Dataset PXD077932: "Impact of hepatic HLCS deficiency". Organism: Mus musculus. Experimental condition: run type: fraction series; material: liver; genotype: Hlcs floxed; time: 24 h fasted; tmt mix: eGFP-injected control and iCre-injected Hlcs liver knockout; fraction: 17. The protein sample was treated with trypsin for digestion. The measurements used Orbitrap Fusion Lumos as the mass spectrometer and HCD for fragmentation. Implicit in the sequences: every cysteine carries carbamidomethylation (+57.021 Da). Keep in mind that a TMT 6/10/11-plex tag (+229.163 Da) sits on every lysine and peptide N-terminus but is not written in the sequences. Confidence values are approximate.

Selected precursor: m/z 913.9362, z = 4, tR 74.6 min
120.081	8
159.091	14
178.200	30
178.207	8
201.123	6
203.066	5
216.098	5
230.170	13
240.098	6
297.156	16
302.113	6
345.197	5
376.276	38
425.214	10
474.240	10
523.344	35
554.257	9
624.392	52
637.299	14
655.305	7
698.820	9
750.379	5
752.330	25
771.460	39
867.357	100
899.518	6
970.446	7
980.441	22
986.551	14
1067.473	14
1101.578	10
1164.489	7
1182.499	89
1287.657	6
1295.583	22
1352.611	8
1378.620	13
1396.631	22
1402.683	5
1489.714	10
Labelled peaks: y1 +K 376.276; y2 +F 523.344; y3 +T 624.392; y4 +F 771.460; y5 +Q 899.518; y6 +S 986.551; y7 +D 1101.578; y8 +W 1287.657; y9 +D 1402.683; y10 +S 1489.714; b1 +D 345.197; b2 +E 474.240; b3 +Y 637.299; b4 +D 752.330; b5 +D 867.357; b6 +L 980.441; b7 +S 1067.473; b8 +D 1182.499; b9 +L 1295.583; b10 +T 1396.631; b8-H2O 1164.489; b10-H2O 1378.620; LS internal 201.123; SD internal 203.066; SQ internal 216.098; PAQ internal 297.156; DW internal 302.113; PAQQ internal 425.214; PAQQE internal 554.257; PAQQET internal 655.305; immonium F 120.081; immonium W 159.091; cleaved tag 230.170
Possible peptides:
1. DEYDDLSDLTPAQQETLSDWDSQFTFK | 0.99
Modified residues: only the fixed ones
Formula: C156[13C]8H240N34[15N]2O58
Monoisotopic mass: 3651.7146 Da
Error: +0.3 ppm
Explained intensity: 90%
Bonds covered: 20 of 26
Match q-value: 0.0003
Neutral mass: 3651.716 Da
Order taken from the database: P11-L17